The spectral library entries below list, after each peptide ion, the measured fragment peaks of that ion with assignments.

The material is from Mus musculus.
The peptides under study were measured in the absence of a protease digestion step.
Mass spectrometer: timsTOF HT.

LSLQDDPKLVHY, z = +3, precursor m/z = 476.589
287.128 | 141
319.140 | 359 (y2)
324.572 | 144
339.090 | 200
350.216 | 175 (internal LVH)
359.126 | 319
378.724 | 768 (y6(2+))
379.225 | 999
420.732 | 157
438.304 | 245
455.177 | 248
467.237 | 200
467.249 | 266
473.768 | 150
506.283 | 190
548.786 | 154
557.781 | 340 (y9(2+))
559.233 | 230
567.795 | 138
569.292 | 146
581.298 | 173
614.318 | 189 (y10(2+))
614.327 | 219
614.335 | 154
645.376 | 142
654.180 | 142
657.837 | 159 (y11(2+))
658.840 | 330
660.393 | 210
662.397 | 178
690.393 | 139
700.728 | 144
756.426 | 224
756.442 | 612 (y6)
756.463 | 261
905.485 | 147
917.464 | 150
933.485 | 159
967.713 | 197
986.495 | 280 (y8)
Confidence in the match: high, 99%

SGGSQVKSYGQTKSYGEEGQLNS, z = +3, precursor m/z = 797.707
203.064 | 46 (y2-NH3)
220.090 | 117 (y2)
315.163 | 98 (y3-H2O)
316.149 | 127 (y3-NH3)
333.177 | 160 (y3)
417.169 | 66 (b5)
501.226 | 57 (y5-NH3)
516.246 | 105 (b6)
518.256 | 110 (y5)
540.262 | 76 (b11(2+))
644.293 | 55
647.301 | 108 (y6)
649.970 | 206
650.319 | 44
654.829 | 123 (b13(2+))
686.984 | 205
698.349 | 62 (b14(2+))
724.682 | 226
747.684 | 53
748.355 | 51
753.691 | 46
757.355 | 64
762.690 | 74
763.027 | 277
779.878 | 136 (b15(2+))
786.035 | 95
786.685 | 84
791.708 | 294 (precursor-H2O(3+))
792.038 | 828 (precursor-NH3(3+))
808.391 | 56 (b16(2+))
872.911 | 203 (b17(2+))
873.411 | 275 (b17(2+) iso1)
937.434 | 316 (b18(2+))
938.453 | 44 (y17(2+))
965.943 | 119 (b19(2+))
1021.470 | 72 (b20-NH3(2+))
1029.970 | 915 (b20(2+))
1072.519 | 57
1078.008 | 96 (b21-NH3(2+))
1086.510 | 999 (b21(2+))
Confidence in the match: high, 99%